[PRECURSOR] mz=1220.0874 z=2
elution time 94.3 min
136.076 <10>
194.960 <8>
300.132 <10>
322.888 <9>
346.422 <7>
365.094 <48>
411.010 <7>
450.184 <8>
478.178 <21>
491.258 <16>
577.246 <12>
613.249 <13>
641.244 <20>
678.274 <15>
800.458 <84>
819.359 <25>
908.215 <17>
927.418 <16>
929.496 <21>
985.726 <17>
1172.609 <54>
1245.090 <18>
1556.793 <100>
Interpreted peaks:
m/z 136.076: imm. Y
m/z 365.094: b3
m/z 450.184: a4
m/z 478.178: b4
m/z 491.258: y4
m/z 577.246: b5-CH4SO
m/z 613.249: a5
m/z 641.244: b5
m/z 800.458: y7
m/z 929.496: y8
m/z 1172.609: y10
m/z 1556.793: y14
Rank 1: C(cam)GM(ox)IYLEPSSLGWEPLVASWK (probable)
PTMs: carbamidomethylation on C1 and oxidation on M3; Elemental formula: C112H167N25O32S2; Calculated monoisotopic mass: 2438.1650 Da; Precursor error: -2.0 ppm; Intensity explained: 73%; Cleavages seen: 8 of 20; Protein match: Dynein axonemal heavy chain 7 (Dhc36C, A0A6H2EJG3); Residues: 1737-1757

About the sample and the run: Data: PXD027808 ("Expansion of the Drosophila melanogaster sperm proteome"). Sample organism: Drosophila melanogaster. Recorded for this sample: strain: w1118; material: sperm from seminal vesicles; time: 7 days old; medium: cornmeal medium. Protein cleavage by trypsin. The mass spectrometer used for acquisition was Q Exactive.